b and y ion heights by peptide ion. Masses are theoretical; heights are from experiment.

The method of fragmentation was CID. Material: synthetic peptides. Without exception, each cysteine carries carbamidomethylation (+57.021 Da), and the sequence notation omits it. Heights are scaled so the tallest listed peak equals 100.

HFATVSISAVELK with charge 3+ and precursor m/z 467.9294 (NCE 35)
147.113 2 y1
260.197 6 y2
280.176 1 y5(2+)
322.164 11 b6(2+)
323.692 25 y6(2+)
356.172 1 b3
378.706 23 b7(2+)
380.234 20 y7(2+)
389.239 9 y3
422.222 50 b8(2+)
423.750 28 y8(2+)
457.219 14 b4
488.308 53 y4
507.274 17 b10(2+)
523.808 13 y10(2+)
556.288 19 b5
559.345 45 y5
571.796 5 b11(2+)
628.338 17 b12(2+)
643.320 28 b6
646.377 100 y6
756.404 11 b7
759.461 8 y7
846.493 5 y8
914.473 1 b9

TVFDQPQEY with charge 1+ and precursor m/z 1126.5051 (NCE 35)
536.235 100 y4
591.277 8 b5
664.294 7 y5
688.330 2 b6
779.321 4 y6
816.389 7 b7
926.389 20 y7
945.431 56 b8

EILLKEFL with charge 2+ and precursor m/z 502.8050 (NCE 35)
243.134 13 b2
279.170 11 y2
356.218 6 b3
381.742 32 y6(2+)
408.213 11 y3
437.258 50 b7(2+)
438.284 23 y7(2+)
469.302 4 b4
536.308 100 y4
597.397 1 b5
649.392 30 y5
726.440 2 b6
762.476 28 y6
873.508 12 b7

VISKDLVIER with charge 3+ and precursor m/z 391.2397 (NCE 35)
175.119 4 y1
209.126 6 y3(2+)
213.160 15 b2
214.647 2 b4(2+)
258.661 3 y4(2+)
304.162 9 y2
315.203 3 y5(2+)
328.703 3 b6(2+)
372.716 3 y6(2+)
378.237 15 b7(2+)
417.246 37 y3
434.779 2 b8(2+)
436.764 2 y7(2+)
480.280 100 y8(2+)
516.314 3 y4
536.822 13 y9(2+)
543.314 3 b5
656.398 7 b6
744.425 1 y6
755.466 4 b7

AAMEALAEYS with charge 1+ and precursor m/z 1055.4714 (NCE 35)
474.202 2 b5
582.277 1 y5
587.286 9 b6
653.314 1 y6
658.323 14 b7
787.365 41 b8
950.429 100 b9

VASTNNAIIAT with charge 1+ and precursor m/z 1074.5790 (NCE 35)
488.308 3 y5
587.278 3 b6
602.351 2 y6
658.315 6 b7
716.394 1 y7
771.400 35 b8
817.441 2 y8
884.484 78 b9
904.473 9 y9
955.521 100 b10

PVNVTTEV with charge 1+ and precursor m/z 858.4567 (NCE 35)
311.171 13 b3
410.240 25 b4
449.224 3 y4
511.287 24 b5
548.293 2 y5
612.335 26 b6
662.336 6 y6
741.378 100 b7
761.404 2 y7